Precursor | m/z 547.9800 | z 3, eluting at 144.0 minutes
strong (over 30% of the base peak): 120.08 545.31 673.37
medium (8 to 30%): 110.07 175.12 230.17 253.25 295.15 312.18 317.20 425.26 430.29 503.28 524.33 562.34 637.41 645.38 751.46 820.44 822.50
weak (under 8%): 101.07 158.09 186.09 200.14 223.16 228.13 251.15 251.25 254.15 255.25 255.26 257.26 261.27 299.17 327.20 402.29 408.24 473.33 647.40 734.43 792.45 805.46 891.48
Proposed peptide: (+229.16)-SIDQFANLVLHR
Confidence: secure, 99%
Alternatives: -
Mods: a TMT 6/10/11-plex tag on the N-terminus; Chemical formula: C71[13C]4H121N20[15N]O20; Calculated mass: 1640.9201 Da; Mass error: -1.2 ppm; Intensity explained: 86%; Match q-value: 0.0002; Measured neutral mass: 1640.918 Da
Labelled peaks: y1 at 175.12, y2 at 312.18, y3 at 425.26, y4 at 524.33, y5 at 637.41, y6 at 751.46, y7 at 822.50, b1 at 317.20, b2 at 430.29, b3 at 545.31, b4 at 673.37, b5 at 820.44, b6 at 891.48, y1-17 at 158.09, y2-17 at 295.15, y3-17 at 408.24, y6-17 at 734.43, y7-17 at 805.46, a2 at 402.29, a4 at 645.38, a5 at 792.45, int. AN at 186.09, int. NL-28 at 200.14, int. LH-28 at 223.16, int. NL at 228.13, int. LH at 251.15, int. ANL at 299.17, int. NLV at 327.20, Imm-Q at 101.07, Imm-H at 110.07, Imm-F at 120.08, intact tag at 230.17

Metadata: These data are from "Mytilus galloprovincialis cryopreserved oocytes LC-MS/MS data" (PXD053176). Organism: Mytilus galloprovincialis. Experimental condition: material: oocytes; multiplexed conditions: seawater control, DMSO 1.5 M, ethylene glycol 1.5 M, each cryoprotectant with flash freezing or monitored slow freezing; fraction: 7. Proteins were digested with trypsin. What were the spectra measured on? LTQ Orbitrap Elite.